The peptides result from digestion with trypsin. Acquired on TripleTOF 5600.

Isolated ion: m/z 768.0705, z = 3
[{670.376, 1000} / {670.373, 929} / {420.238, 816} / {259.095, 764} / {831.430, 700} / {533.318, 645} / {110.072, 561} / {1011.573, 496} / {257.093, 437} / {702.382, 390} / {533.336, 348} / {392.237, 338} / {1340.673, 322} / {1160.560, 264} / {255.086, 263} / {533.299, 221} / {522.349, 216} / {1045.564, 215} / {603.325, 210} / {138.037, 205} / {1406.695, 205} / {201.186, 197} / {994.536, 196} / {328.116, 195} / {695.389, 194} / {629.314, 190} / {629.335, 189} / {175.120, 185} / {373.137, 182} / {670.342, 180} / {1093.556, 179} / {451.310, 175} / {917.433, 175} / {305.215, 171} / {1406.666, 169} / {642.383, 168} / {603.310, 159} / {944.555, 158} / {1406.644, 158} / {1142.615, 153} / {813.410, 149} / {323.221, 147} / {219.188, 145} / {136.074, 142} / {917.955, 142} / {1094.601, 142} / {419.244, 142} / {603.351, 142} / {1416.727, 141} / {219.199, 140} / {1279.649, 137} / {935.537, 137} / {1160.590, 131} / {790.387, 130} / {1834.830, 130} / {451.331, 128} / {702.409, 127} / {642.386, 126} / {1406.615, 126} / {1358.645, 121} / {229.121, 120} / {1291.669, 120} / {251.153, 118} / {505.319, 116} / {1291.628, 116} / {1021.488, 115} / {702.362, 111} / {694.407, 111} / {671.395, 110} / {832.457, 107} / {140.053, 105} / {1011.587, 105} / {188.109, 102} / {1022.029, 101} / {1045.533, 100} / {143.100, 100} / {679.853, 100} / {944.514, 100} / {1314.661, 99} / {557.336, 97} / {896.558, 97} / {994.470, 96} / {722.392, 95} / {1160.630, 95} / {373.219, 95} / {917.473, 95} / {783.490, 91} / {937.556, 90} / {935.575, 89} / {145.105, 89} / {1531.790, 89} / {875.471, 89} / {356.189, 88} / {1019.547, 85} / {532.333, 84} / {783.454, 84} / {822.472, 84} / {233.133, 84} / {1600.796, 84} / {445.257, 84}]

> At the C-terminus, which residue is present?
That is arginine (R).

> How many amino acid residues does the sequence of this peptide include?
A total of 17 residues.

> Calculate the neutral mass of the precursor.
Computed: 2301.190 Da. Method: (m/z − 1.00728) × 3.

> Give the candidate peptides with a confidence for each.
(itraq8)-DIHIIDMDTIEVSNLNR
How sure: near certain

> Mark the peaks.
b3+ at 670.376; b1+ at 420.238; y7+ at 831.430; b2+ at 533.318; imm(H) at 110.072; b6+ at 1011.573; y6+ at 702.382; b4++ at 392.237; b9-H2O+ at 1340.673; y9+ at 1045.564; y5+ at 603.325; b8++ at 629.335; y1+ at 175.120; whole tag at 305.215; y12+ at 1406.666; b7+ at 1142.615; y7-H2O+ at 813.410; y10+ at 1160.590; a3+ at 642.386; a2+ at 505.319; y11+ at 1291.628; b9++ at 679.853; y8+ at 944.514; b5+ at 896.558; b4+ at 783.454; b11+ at 1600.796

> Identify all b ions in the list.
b1, b2, b3, b4, b5, b6, b7, b8, b9 and b11.

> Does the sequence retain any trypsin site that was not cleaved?
It has none.

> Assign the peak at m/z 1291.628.
m/z: 1291.628 | Ion: y11+ | Description: the last 11 residues (MDTIEVSNLNR), charge 1+